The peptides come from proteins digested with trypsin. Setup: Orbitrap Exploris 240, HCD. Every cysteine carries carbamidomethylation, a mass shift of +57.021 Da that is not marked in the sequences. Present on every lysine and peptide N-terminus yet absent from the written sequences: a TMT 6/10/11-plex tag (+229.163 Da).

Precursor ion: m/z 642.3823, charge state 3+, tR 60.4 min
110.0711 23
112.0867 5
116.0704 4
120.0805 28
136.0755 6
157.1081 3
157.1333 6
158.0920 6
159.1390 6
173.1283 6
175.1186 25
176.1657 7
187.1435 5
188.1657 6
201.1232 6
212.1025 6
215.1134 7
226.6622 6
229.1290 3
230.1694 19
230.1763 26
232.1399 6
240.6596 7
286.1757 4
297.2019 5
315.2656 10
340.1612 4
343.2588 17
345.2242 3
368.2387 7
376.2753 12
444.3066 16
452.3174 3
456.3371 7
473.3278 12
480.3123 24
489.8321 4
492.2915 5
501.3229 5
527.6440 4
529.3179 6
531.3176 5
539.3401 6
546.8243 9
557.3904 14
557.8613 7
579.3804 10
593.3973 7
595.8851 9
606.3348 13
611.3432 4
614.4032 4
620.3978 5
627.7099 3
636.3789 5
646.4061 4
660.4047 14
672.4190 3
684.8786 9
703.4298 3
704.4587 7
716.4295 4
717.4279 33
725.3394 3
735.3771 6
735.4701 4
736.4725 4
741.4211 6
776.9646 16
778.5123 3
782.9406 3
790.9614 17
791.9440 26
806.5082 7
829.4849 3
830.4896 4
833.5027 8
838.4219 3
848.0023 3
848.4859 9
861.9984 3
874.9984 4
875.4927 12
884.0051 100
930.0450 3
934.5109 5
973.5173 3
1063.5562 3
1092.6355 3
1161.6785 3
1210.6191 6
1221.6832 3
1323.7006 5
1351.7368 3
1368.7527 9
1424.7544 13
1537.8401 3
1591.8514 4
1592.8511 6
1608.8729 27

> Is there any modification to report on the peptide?
No.

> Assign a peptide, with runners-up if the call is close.
ITIFEKENFIGR
Estimated confidence: 99%

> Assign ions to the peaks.
717.4279 b8^2, 120.0805 imm. F, 791.9440 y11^2, 175.1186 y1, 230.1694 tag ion, 790.9614 b9^2, 343.2588 b1, 444.3066 b2, 557.3904 b3, 660.4047 b7^2, 606.3348 y5, 315.2656 a1, 595.8851 b6^2, 684.8786 y9^2, 1368.7527 y9, 546.8243 y7^2, 833.5027 b5, 215.1134 y2-NH3, 704.4587 b4, 741.4211 y10^2, 158.0920 y1-NH3, 735.3771 y6, 232.1399 y2, 112.0867 imm. R-NH3, 492.2915 y4, 636.3789 prec-H2O^3, 611.3432 y8^2, 345.2242 y3, 157.1081 y1-H2O, 782.9406 y11-H2O^2, 1221.6832 y8, 1351.7368 y9-NH3, 1092.6355 y7
Probably co-isolated: LHVVGAPGGQSLSLSLDDLHKFPK [z=5] - 376.2753 y1, 473.3278 y2, 480.3123 b2, 579.3804 b3, 620.3978 y3, 735.4701 b5, 806.5082 b6